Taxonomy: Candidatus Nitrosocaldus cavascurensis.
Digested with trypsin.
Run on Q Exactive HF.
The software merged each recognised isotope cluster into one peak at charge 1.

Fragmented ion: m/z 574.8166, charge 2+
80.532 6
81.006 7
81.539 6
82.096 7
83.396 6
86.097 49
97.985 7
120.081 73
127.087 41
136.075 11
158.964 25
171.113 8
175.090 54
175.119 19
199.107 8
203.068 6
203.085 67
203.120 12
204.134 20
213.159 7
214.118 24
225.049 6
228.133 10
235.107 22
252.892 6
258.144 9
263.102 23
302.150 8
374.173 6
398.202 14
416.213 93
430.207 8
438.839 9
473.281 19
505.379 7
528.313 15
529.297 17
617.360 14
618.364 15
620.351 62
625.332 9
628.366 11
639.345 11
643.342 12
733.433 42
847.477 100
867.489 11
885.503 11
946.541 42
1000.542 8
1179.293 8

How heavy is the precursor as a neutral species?
A neutral mass of 1147.619 Da follows from (m/z − 1.00728) × 2.

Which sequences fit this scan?
AMVNLFNLAR
P(correct): 0.99

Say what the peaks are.
* 847.477 = y7
* 120.081 = F immonium
* 203.085 = b2
* 620.351 = y5
* 175.090 = a2
* 86.097 = L/I immonium
* 733.433 = y6
* 946.541 = y8
* 214.118 = int(VN)
* 175.119 = y1
* 473.281 = y4
* 228.133 = int(NL)
* 302.150 = b3

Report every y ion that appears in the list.
y1, y4, y5, y6, y7 and y8.

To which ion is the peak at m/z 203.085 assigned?
m/z 203.085, ion b2, the first 2 residues (AM), charge 1+.